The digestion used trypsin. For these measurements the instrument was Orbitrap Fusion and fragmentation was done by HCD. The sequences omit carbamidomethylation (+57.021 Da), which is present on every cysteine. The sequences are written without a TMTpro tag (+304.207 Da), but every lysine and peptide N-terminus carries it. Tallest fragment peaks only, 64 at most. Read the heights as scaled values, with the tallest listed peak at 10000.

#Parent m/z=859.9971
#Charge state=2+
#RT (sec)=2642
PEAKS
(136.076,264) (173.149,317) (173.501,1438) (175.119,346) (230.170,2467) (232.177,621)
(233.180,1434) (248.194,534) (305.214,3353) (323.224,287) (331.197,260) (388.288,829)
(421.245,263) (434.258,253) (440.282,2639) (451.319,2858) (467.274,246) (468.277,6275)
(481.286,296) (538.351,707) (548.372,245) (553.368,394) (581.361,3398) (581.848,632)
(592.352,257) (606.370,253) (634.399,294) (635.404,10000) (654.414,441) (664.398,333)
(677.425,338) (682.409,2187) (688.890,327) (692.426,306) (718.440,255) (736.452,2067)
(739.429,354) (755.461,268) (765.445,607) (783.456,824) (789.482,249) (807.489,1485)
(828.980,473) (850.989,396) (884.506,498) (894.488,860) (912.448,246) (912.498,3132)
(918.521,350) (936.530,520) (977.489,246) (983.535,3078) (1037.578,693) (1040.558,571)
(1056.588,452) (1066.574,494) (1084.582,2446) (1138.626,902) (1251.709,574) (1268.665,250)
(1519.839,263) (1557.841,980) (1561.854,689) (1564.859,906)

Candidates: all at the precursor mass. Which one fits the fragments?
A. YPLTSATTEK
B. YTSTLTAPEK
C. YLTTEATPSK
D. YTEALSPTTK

C

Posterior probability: 99%
Interpreted peaks: 451.32: y_1, 538.35: y_2, 635.40: y_3, 736.45: y_4, 807.49: y_5, 936.53: y_6, 1037.58: y_7, 1138.63: y_8, 1251.71: y_9, 468.28: b_1, 581.36: b_2, 682.41: b_3, 783.46: b_4, 912.50: b_5, 983.54: b_6, 1084.58: b_7, 1268.67: b_9, 718.44: y_4-H2O, 789.48: y_5-H2O, 918.52: y_6-H2O, 664.40: b_3-H2O, 765.45: b_4-H2O, 894.49: b_5-H2O, 1066.57: b_7-H2O, 440.28: a_1, 553.37: a_2, 654.41: a_3, 755.46: a_4, 884.51: a_5, 1056.59: a_7, 850.99: p-H2O(2+), 136.08: immonium Y, 305.21: cleaved tag